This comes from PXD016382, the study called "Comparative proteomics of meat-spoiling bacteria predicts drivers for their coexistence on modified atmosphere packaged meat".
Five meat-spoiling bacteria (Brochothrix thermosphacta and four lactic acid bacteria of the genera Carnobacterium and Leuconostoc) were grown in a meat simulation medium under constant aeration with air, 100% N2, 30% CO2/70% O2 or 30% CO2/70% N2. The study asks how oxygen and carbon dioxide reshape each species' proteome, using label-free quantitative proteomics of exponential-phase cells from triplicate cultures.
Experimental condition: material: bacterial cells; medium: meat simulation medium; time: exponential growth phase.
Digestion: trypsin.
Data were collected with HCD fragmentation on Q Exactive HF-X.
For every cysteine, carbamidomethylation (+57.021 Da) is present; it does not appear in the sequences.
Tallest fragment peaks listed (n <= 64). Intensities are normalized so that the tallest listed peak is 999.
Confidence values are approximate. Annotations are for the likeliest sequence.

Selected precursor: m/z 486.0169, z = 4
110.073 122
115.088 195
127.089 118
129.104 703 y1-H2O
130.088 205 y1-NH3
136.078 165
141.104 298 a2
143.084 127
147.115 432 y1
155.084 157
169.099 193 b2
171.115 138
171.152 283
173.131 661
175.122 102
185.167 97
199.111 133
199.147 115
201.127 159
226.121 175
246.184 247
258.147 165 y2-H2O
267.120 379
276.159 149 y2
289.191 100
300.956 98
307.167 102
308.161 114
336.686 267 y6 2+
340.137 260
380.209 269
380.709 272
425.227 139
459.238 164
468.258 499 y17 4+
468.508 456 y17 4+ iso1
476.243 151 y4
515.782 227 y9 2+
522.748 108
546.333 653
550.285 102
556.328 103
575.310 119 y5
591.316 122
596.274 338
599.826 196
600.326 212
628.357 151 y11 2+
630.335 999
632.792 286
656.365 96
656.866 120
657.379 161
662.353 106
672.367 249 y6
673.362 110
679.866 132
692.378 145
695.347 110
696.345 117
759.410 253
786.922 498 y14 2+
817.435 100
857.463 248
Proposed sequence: APTVSETPKETKPVAEEK
Estimated confidence: secure, 99%
Precursor mass error: +14.5 ppm; Explained intensity: 33%; Bonds covered: 10 of 17; Residues whose order the peaks leave open: T3-V4, S5-T7, P8-K9, E10-K12, A15-E16